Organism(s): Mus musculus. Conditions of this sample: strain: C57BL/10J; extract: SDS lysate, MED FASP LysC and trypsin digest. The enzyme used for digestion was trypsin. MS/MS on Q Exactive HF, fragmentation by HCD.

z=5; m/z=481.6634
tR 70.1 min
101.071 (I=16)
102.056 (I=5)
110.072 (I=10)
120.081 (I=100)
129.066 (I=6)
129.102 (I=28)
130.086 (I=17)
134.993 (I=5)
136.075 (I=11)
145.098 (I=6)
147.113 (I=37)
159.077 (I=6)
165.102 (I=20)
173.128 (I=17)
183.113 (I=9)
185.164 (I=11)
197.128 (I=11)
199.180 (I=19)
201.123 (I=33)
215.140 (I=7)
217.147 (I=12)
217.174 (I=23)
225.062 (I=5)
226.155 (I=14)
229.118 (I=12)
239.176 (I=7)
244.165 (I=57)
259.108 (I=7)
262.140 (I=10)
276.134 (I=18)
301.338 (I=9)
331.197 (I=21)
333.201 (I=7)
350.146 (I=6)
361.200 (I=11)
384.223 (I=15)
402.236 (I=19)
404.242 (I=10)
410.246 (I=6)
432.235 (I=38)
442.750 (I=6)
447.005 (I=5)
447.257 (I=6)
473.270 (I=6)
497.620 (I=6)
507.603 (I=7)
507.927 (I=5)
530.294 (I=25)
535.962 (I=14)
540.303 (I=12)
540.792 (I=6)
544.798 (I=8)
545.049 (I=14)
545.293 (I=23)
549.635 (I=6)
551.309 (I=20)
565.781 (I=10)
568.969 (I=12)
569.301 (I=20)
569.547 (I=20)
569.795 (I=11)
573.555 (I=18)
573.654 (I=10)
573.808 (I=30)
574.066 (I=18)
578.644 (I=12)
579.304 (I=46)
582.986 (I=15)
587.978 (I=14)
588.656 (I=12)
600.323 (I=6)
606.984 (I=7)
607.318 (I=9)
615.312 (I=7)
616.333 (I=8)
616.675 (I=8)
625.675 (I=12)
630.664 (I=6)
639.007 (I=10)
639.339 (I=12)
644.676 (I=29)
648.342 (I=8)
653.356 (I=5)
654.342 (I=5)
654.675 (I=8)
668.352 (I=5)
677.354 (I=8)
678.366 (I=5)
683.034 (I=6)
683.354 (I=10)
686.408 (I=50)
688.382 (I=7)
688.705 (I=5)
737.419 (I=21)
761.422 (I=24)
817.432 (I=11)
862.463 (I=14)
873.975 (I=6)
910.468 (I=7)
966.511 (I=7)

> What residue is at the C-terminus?
Lysine (K)

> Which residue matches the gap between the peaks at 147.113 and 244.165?
A difference of 97.052 is observed; it matches proline (P), residue mass 97.053.

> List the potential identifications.
* IDLYDVRRRPWYIQGAASPK (prob. 99%)

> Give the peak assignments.
147.113 (y1); 244.165 (y2); 331.197 (y3); 402.236 (y4); 473.270 (y5); 530.294 (y6); 229.118 (b2); 817.432 (b12(2+)); 545.293 (b12(3+)); 873.975 (b13(2+)); 582.986 (b13(3+)); 625.675 (b14(3+)); 966.511 (b15(2+)); 644.676 (b15(3+)); 668.352 (b16(3+)); 129.102 (y1-18); 130.086 (y1-17); 226.155 (y2-18); 384.223 (y4-18); 600.323 (y11-18(2+)); 678.366 (y12-18(2+)); 201.123 (a2); 101.071 (imm(Q)); 136.075 (imm(Y))

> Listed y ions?
y1, y2, y3, y4, y5 and y6.

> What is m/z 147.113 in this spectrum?
Assignment for m/z 147.113: y1, i.e. the last residue (K), charge 1+.